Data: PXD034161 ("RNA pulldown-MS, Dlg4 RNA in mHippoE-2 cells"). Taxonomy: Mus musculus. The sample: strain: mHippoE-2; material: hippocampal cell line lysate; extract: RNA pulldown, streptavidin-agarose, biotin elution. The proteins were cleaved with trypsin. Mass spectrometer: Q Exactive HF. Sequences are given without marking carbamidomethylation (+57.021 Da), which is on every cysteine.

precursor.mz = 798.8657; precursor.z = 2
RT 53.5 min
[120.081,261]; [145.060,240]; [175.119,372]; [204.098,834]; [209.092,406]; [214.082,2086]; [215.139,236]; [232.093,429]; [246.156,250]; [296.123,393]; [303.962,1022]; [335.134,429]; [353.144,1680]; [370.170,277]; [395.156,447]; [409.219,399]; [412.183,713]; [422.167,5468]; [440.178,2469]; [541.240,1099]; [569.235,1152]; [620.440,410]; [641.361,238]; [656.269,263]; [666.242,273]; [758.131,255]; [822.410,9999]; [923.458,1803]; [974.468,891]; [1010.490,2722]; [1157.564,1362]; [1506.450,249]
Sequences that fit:
1) (-17.03)-QPSGSFSTPGSATYAR, 0.99
PTMs: cyclisation to pyroglutamate on the N-terminus; Error: -3.0 ppm; Explained intensity: 84%; Backbone bonds with an ion: 10 of 15; Organism: Mus musculus; Neutral mass: 1595.717 Da
Marked peaks:
- 175.12: y1 +R
- 246.16: y2 +A
- 409.22: y3 +Y
- 822.41: y8
- 923.46: y9 +T
- 1010.49: y10 +S
- 1157.56: y11 +F
- 209.09: b2 +(-17.03)-QP
- 296.12: b3 +S
- 353.14: b4 +G
- 440.18: b5 +S
- 335.13: b4-H2O
- 422.17: b5-H2O
- 569.24: b6-H2O
- 656.27: b7-H2O
- 412.18: a5
- 145.06: int SG
- 214.08: int SGS-H2O
- 232.09: int SGS
- 120.08: Imm-F